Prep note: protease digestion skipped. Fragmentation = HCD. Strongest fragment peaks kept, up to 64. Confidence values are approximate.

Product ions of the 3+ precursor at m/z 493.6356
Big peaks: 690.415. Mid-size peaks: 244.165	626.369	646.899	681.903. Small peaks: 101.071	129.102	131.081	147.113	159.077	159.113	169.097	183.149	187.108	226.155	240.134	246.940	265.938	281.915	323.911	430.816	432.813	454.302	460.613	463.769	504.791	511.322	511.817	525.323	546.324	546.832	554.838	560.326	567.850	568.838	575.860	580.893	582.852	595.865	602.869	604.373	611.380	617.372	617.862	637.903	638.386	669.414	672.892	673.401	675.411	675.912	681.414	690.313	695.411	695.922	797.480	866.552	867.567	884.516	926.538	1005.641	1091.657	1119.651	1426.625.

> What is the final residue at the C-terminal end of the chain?
Lysine, written K.

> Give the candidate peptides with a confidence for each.
1. VSAAQRGKARPLPK, confident

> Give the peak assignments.
101.07 imm. Q
129.10 y1-H2O
131.08 int. SA-CO
147.11 y1
159.08 int. SA
159.11 a2
169.10 b2-H2O
187.11 b2
226.16 y2-H2O
240.13 b3-H2O
244.17 y2
454.30 y4
460.61 y13(3+)
504.79 b10-NH3(2+)
575.86 y10(2+)
602.87 y11-NH3(2+)
611.38 y11(2+)
638.39 y12-NH3(2+)
646.90 y12(2+)
681.41 y13-H2O(2+)
681.90 y13-NH3(2+)
690.42 y13(2+)
866.55 y8